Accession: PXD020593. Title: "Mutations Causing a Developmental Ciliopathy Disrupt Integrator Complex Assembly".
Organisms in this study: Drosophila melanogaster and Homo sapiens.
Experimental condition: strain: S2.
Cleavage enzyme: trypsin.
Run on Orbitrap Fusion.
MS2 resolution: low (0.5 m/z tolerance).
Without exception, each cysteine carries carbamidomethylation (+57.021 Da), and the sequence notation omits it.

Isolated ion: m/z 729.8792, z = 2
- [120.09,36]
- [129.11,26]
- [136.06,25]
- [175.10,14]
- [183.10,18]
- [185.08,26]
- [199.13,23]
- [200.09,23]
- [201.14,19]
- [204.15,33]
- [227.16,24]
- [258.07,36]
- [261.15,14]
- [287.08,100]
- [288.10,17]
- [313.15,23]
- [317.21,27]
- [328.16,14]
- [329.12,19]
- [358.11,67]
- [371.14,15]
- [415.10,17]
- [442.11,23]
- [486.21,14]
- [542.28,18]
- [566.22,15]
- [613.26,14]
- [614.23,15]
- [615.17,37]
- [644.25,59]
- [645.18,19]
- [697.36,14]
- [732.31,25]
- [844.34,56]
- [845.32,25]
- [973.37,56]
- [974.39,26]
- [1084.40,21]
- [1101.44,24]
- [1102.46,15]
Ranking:
1) [Acetyl]-MLAQEISPTEIGK, probability 0.99
PTMs: acetylation on the N-terminus | Chemical formula: C63H107N15O22S | Mass error: +0.2 ppm | Explained intensity: 57% | Bond coverage: 7 of 12 | From protein: SD06626p (Chro, Q8T9D1) | Species: Drosophila melanogaster
Assignments: 129.11 is y1-H2O+ | 204.15 is y2+ | 287.08 is b2+ | 317.21 is y3+ | 358.11 is b3+ | 486.21 is b4+ | 542.28 is y10-H2O++ | 615.17 is b5+ | 644.25 is y6+ | 645.18 is y6+ isotope | 844.34 is y8+ | 845.32 is y8+ isotope | 973.37 is y9+ | 974.39 is y9+ isotope | 1084.40 is y10-NH3+ | 1101.44 is y10+ | 1102.46 is y10+ isotope